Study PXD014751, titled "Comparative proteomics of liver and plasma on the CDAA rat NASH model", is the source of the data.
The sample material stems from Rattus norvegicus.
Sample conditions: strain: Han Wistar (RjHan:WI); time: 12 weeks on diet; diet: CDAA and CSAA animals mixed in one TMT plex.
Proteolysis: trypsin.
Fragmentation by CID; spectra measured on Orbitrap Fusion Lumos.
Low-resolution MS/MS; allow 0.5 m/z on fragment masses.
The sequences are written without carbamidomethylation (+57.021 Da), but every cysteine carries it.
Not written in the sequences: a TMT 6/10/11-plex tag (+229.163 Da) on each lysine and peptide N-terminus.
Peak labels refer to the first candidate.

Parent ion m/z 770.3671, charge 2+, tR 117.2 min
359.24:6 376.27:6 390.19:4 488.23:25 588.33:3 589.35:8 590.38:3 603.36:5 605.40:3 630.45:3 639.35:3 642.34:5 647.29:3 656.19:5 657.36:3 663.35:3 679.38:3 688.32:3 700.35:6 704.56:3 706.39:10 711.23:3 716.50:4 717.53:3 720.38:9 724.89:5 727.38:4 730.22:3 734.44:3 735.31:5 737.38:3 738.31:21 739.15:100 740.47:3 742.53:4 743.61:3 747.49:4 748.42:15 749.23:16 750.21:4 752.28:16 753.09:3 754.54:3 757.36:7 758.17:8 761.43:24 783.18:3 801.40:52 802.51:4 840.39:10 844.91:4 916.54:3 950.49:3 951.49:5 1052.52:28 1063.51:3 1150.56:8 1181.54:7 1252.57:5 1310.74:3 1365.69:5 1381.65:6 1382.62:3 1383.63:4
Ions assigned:
359.24	y3 +AIR
488.23	y4 +E
603.36	y5 +D
700.35	y6 +P
801.40	y7 +T
916.54	y8 +D
1063.51	y9 +F
1150.56	y10 +S
390.19	b1 +C
739.15	b4 +SFD
840.39	b5 +T
1052.52	b7 +PD
1181.54	b8 +E
1252.57	b9 +A
1365.69	b10 +I
761.43	parent-H2O^2+
802.51	y7 M+1
Call: CSFDTPDEAIR
Estimated probability: 0.99
Close rivals: -
Mods: only the fixed ones; Chemical formula: C62[13C]4H103N16[15N]O23S; Monoisotopic mass: 1538.7238 Da; Bond coverage: 10 of 10; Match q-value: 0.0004; From protein: 4-aminobutyrate aminotransferase, mitochondrial (Abat, P50554); Order not shown by the fragments: none